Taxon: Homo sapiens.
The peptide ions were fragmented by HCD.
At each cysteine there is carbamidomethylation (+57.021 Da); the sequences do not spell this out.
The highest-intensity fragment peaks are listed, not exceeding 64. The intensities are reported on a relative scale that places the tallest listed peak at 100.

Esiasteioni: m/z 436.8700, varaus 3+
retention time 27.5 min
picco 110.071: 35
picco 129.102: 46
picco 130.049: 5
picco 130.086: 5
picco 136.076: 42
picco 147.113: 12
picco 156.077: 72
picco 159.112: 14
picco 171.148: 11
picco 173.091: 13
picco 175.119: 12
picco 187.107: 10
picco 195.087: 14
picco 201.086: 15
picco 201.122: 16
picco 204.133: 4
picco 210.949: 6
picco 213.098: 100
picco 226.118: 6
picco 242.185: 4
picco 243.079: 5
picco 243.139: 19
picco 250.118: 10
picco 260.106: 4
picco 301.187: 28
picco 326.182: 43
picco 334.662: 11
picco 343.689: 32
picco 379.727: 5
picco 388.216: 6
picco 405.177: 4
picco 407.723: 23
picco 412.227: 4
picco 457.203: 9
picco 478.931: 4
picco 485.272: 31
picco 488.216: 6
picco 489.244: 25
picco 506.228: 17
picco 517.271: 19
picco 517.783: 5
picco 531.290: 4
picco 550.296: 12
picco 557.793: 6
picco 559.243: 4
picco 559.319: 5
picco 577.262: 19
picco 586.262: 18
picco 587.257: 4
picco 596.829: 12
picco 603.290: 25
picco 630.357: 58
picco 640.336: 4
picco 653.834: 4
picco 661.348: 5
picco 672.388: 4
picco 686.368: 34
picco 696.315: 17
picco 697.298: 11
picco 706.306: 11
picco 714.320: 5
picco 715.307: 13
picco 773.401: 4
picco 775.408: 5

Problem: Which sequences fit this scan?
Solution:
  M[+15.9949]KETAENYLGH: 99%

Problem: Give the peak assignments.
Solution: 156.077 is y1, 213.098 is y2, 326.182 is y3, 489.244 is y4, 603.290 is y5, 405.177 is b3, 506.228 is b4, 577.262 is b5, 706.306 is b6, 195.087 is y2-18, 586.262 is y5-17, 714.320 is y6-18, 715.307 is y6-17, 488.216 is b4-18, 173.091 is int TA, 201.086 is int AE, 110.071 is imm H, 136.076 is imm Y